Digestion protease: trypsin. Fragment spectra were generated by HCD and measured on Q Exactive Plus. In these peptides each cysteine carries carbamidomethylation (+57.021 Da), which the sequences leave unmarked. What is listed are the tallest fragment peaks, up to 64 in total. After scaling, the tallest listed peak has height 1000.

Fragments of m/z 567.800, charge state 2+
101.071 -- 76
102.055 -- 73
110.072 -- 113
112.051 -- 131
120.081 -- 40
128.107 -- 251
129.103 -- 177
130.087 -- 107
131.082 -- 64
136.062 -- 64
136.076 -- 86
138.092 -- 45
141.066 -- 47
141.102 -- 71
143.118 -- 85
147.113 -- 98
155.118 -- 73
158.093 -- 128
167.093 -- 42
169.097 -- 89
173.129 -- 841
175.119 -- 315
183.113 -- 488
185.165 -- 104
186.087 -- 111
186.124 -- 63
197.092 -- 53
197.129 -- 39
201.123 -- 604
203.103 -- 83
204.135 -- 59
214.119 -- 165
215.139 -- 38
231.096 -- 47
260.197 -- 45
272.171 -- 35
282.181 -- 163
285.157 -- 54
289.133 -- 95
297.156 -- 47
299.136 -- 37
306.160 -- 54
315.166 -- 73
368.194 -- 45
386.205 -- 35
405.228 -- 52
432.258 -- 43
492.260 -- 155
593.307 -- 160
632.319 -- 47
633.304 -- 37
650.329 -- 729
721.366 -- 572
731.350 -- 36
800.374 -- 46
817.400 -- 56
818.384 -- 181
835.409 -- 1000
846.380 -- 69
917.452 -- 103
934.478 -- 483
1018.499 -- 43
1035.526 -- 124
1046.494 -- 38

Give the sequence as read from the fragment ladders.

Converting the precursor at m/z 567.800 (2+) to neutral mass gives 1133.585 Da.

From a start of water plus a proton (19.018), the y ions read from the C-terminal end:
y1 175.119: +156.101 = R
y2 306.160: +131.041 = M
y3 405.228: +99.068 = V
y4 492.260: +87.032 = S
y5 593.307: +101.047 = T
y6 650.329: +57.022 = G
y7 721.366: +71.037 = A
y8 835.409: +114.043 = N
y9 934.478: +99.069 = V
y10 1035.526: +101.048 = T
Going from the last y ion to the whole peptide (MH+): 99.07 = V

The peptide matched here is VTVNAGTSVMR; its mass is calculated as 1133.586 Da.

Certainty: almost certain
Fragment matches:
158.093  y1-NH3
173.129  a2
175.119  y1
183.113  b2-H2O
186.087  internal-NA
186.124  internal-VN-CO
201.123  b2
214.119  internal-VN
282.181  b3-H2O
285.157  internal-VNA
289.133  y2-NH3
297.156  y5++
306.160  y2
315.166  internal-TVN
386.205  internal-TVNA
405.228  y3
492.260  y4
593.307  y5
632.319  y6-H2O
633.304  y6-NH3
650.329  y6
721.366  y7
817.400  y8-H2O
818.384  y8-NH3
835.409  y8
917.452  y9-NH3
934.478  y9
1018.499  y10-NH3
1035.526  y10